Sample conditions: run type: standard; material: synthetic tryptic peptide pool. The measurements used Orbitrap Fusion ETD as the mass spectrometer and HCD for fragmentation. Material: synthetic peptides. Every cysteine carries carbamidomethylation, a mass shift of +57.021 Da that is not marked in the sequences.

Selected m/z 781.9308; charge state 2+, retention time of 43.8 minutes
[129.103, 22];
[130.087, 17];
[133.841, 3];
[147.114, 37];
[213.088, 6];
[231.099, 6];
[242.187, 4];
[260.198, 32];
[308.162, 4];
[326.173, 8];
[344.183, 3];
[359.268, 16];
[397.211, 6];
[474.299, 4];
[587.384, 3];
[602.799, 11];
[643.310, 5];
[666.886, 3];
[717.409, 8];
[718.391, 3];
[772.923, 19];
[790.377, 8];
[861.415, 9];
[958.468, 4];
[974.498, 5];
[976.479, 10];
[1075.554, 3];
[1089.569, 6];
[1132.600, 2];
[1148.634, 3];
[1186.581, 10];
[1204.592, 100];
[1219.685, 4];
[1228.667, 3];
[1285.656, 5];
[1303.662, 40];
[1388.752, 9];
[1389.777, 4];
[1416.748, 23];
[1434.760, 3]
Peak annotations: 147.114 = y1, 260.198 = y2, 359.268 = y3, 474.299 = y4, 587.384 = y5, 1148.634 = y9, 1219.685 = y10, 666.886 = y11++, 717.409 = y12++, 231.099 = b2, 344.183 = b3, 718.391 = b6, 976.479 = b8, 1089.569 = b9, 1204.592 = b10, 602.799 = b10++, 1303.662 = b11, 1416.748 = b12, 129.103 = y1-H2O, 130.087 = y1-NH3, 242.187 = y2-H2O, 213.088 = b2-H2O, 326.173 = b3-H2O, 397.211 = b4-H2O, 958.468 = b8-H2O, 1186.581 = b10-H2O, 1285.656 = b11-H2O, 1388.752 = a12, 772.923 = precursor-H2O++, 1389.777 = a12 M+1
Peptide call: ETLAFREELDVLK (very high, 99%)
PTMs: none
Formula: C70H115N17O23
Error: +7.6 ppm
Backbone bonds with an ion: 10 of 12
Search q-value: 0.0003
Neutral mass: 1561.847 Da
Order not shown by the fragments: F5-R6